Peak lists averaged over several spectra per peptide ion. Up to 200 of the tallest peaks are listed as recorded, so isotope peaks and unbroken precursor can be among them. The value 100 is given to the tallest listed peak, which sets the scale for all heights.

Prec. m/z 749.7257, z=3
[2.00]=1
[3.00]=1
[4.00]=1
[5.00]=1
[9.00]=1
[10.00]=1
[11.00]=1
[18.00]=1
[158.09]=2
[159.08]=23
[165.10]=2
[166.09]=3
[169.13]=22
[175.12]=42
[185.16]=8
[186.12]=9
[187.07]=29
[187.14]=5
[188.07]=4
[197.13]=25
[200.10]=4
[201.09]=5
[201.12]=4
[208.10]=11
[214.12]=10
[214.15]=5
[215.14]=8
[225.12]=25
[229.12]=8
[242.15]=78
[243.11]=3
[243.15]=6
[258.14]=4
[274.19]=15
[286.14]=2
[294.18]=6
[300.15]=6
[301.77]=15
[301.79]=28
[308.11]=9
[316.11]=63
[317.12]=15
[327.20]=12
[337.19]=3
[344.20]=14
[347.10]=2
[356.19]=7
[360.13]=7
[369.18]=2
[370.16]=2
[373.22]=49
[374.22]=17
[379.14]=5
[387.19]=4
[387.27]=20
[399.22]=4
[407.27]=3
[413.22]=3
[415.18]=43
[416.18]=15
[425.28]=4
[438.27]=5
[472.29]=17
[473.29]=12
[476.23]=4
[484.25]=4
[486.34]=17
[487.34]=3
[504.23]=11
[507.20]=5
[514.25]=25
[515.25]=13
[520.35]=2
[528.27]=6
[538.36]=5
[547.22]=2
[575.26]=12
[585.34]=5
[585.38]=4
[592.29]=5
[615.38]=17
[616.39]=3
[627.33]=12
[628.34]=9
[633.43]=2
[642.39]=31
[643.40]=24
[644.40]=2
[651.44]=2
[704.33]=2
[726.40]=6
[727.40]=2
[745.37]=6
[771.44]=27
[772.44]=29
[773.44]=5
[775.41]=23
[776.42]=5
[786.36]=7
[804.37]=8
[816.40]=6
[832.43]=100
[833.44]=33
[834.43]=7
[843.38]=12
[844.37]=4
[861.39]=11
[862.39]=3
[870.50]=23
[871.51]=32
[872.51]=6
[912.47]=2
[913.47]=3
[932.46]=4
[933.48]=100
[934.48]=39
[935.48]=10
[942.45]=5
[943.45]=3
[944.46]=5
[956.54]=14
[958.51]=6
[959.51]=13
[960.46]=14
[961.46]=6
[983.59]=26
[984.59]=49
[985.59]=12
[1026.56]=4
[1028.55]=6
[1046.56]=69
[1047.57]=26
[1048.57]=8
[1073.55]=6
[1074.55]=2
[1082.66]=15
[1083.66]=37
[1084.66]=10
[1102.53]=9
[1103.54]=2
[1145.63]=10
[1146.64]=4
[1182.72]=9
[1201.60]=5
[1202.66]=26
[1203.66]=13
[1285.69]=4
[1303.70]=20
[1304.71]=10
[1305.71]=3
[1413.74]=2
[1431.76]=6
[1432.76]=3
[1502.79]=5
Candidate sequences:
1. IQPVFC(cam)AQTGVLTGC(cam)EVLVR	99%
Mods: carbamidomethylation on C6 and carbamidomethylation on C15
Elemental formula: C98H163N27O29S2
Theoretical neutral mass: 2246.1551 Da
Protein match: Cyclic di-GMP phosphodiesterase PdeL (pdeL, P21514)
Protein positions: 126-145
Organism: Escherichia coli
Labelled peaks: [(933.48, "y8"), (832.43, "y7"), (242.15, "b2"), (1046.56, "y9"), (175.12, "y1"), (934.48, "y8 M+1"), (833.44, "y7 M+1"), (1047.57, "y9 M+1"), (1202.66, "y11"), (225.12, "b2-NH3"), (775.41, "y6"), (387.27, "y3"), (1303.70, "y12"), (486.34, "y4"), (615.38, "y5"), (274.19, "y2"), (344.20, "int PVF"), (1203.66, "y11 M+1"), (575.26, "int PVFC(cam)A"), (504.23, "int PVFC(cam)"), (935.48, "y8 M+2"), (1145.63, "y10"), (1304.71, "y12 M+1"), (1102.53, "b10"), (1048.57, "y9 M+2"), (360.13, "int C(cam)AQ"), (834.43, "y7 M+2"), (1028.55, "y9-H2O"), (1431.76, "y13"), (745.37, "b6"), (243.15, "b2 M+1"), (816.40, "b7"), (1502.79, "y14"), (214.15, "a2"), (438.27, "b4"), (585.34, "b5"), (379.14, "int FC(cam)A"), (944.46, "b8"), (1201.60, "b11"), (507.20, "int FC(cam)AQ"), (776.42, "y6 M+1"), (258.14, "int TGV"), (1146.64, "y10 M+1"), (1285.69, "y12-H2O"), (616.39, "y5 M+1"), (1305.71, "y12 M+2"), (1432.76, "y13 M+1"), (487.34, "y4 M+1"), (347.10, "int GC(cam)E"), (1074.55, "a10"), (158.09, "y1-NH3"), (1103.54, "b10 M+1"), (1413.74, "y13-H2O")]

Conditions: Sample origin: Escherichia coli. Spectra were acquired by HCD fragmentation.